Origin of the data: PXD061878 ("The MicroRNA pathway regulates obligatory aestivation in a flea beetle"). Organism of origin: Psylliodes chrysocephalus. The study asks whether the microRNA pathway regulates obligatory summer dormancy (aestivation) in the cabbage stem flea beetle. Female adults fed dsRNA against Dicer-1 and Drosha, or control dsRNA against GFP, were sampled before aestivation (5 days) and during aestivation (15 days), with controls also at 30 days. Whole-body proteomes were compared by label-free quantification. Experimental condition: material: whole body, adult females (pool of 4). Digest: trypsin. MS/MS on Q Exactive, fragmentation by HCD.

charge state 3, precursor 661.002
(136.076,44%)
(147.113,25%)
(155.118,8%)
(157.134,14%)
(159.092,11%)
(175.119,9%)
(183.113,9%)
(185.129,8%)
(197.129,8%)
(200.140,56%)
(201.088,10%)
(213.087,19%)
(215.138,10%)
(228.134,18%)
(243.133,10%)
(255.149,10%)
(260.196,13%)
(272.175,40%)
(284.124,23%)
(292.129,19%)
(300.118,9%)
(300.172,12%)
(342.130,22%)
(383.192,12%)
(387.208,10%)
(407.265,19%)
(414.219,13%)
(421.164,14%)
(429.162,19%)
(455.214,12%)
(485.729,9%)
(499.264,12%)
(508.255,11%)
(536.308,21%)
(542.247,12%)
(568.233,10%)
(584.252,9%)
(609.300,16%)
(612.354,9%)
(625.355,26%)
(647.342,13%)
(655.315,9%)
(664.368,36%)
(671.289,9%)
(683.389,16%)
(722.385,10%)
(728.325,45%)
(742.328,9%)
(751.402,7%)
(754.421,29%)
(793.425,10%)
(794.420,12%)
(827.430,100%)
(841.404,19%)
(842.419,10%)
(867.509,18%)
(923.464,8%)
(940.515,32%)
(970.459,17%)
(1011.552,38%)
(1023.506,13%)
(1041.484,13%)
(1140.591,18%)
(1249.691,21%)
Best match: WISPDELEALYQEFIK, very strong
Modified residues: none
Chemical formula: C94H137N19O28
Calculated monoisotopic mass: 1979.9880 Da
Cleavages seen: 12 of 15
From protein: Enolase (PSYICH_LOCUS12029, A0A9P0GK15)
Protein positions: 337-352
Measured neutral mass: 1979.984 Da
Residues whose order the peaks leave open: W1-I2, P4-E6
Annotated peaks: 136.076 immonium Y; 147.113 y1; 157.134 int(AL-CO); 159.092 immonium W; 185.129 int(AL); 201.088 int(EA); 213.087 int(PD); 215.138 int(EL-CO); 243.133 int(EL); 260.196 y2; 272.175 a2; 292.129 int(YQ); 300.118 int(SPD); 300.172 b2; 342.130 int(PDE); 387.208 b3; 407.265 y3; 414.219 y6²⁺; 429.162 int(SPDE); 455.214 int(PDEL); 536.308 y4; 584.252 int(PDELE); 647.342 y5-NH3; 664.368 y5; 728.325 b6; 827.430 y6; 841.404 b7; 940.515 y7; 970.459 b8; 1011.552 y8; 1041.484 b9; 1140.591 y9